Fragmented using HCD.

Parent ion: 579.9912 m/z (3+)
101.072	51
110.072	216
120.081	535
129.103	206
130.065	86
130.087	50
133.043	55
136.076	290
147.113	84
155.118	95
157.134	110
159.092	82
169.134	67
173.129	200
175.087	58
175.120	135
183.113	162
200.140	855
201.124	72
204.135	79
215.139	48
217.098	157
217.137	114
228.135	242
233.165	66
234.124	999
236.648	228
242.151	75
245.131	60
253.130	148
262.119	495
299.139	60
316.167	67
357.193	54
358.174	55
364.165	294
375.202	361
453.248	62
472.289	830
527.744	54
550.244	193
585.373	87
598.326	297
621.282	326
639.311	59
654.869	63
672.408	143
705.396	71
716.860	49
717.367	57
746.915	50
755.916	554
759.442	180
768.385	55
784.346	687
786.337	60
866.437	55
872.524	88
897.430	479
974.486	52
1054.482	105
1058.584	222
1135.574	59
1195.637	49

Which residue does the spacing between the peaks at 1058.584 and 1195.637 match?
Measured gap 137.053 versus residue mass 137.059: a match to histidine (H).

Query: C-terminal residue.
The residue is arginine (R).

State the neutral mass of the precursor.
1736.952 Da, obtained as 3 × (m/z − 1.00728).

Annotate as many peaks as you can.
* 200.140 = a2
* 472.289 = y4
* 755.916 = y14++
* 598.326 = y11++
* 228.135 = b2
* 236.648 = y4++
* 1058.584 = y10
* 110.072 = imm(H)
* 759.442 = y7
* 672.408 = y6
* 175.120 = y1
* 872.524 = y8
* 585.373 = y5
* 705.396 = y13++
* 654.869 = y12++
* 453.248 = int TTLH
* 1135.574 = b11-H2O
* 717.367 = b14-NH3++
* 866.437 = b8
* 746.915 = y14-H2O++
* 1195.637 = y11

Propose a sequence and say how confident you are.
NLTTLHGELSSLPSLR
Certainty: high, 99%

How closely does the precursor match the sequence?
The calculated m/z equals 579.9880; accordingly, the error equals +5.6 ppm.

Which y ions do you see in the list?
y1, y4, y5, y6, y7, y8, y10, y11, y12, y13 and y14.